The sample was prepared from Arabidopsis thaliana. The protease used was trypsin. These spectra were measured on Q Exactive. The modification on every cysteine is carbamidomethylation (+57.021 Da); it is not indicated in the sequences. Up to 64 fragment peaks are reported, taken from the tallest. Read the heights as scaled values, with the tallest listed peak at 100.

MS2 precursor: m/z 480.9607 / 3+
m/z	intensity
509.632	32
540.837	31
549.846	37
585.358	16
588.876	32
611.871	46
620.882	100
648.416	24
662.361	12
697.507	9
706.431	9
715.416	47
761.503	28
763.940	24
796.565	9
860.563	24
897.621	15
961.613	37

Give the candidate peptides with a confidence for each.
SIAAHTVILLM[Oxidation]KK
Confidence: 0.99
Also possible: n/a

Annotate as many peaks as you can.
540.837 -> y9-H2O^2 | 549.846 -> y9^2 | 585.358 -> y10^2 | 611.871 -> y11-H2O^2 | 620.882 -> y11^2 | 648.416 -> y5 | 662.361 -> b7-H2O | 697.507 -> y6-CH4SO | 761.503 -> y6 | 860.563 -> y7 | 897.621 -> y8-CH4SO | 961.613 -> y8

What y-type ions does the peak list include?
y5, y6, y7, y8, y9, y10 and y11.

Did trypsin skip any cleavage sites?
1, namely after K12.